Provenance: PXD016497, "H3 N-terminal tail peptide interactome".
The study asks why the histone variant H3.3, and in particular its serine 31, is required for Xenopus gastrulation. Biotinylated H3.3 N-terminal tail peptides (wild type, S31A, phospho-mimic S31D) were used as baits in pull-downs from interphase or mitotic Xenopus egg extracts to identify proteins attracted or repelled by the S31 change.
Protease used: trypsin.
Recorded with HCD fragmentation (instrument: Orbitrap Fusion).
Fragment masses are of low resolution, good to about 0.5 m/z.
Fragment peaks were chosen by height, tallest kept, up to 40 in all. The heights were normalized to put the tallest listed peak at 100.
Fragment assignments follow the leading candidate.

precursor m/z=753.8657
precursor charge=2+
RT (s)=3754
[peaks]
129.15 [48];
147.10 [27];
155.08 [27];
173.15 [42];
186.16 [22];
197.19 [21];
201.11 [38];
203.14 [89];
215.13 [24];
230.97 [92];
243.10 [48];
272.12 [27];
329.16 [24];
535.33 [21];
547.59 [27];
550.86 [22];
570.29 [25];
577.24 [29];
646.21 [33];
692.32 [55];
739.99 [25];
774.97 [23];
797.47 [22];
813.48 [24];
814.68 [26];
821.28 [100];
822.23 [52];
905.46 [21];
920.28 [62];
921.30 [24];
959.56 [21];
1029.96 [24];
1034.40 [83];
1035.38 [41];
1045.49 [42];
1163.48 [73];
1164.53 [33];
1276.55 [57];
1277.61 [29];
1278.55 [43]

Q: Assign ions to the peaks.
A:
272.12 y(2) +PR
329.16 y(3) +G
577.24 y(5) +FT
692.32 y(6) +D
821.28 y(7) +E
920.28 y(8) +V
1034.40 y(9) +N
1163.48 y(10) +E
1276.55 y(11) +L
230.97 b(2) +VM
570.29 b(5)-NH3
797.47 b(7)-H2O
203.14 a(2)
822.23 y(7) isotope
921.30 y(8) isotope
1035.38 y(9) isotope
1164.53 y(10) isotope
1277.61 y(11) isotope

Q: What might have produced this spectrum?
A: VMLENVEDFTGPR
Est. probability: 99%
Competing matches: none

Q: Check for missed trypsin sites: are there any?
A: Missed sites: 0.

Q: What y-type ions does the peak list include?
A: y2, y3, y5, y6, y7, y8, y9, y10 and y11.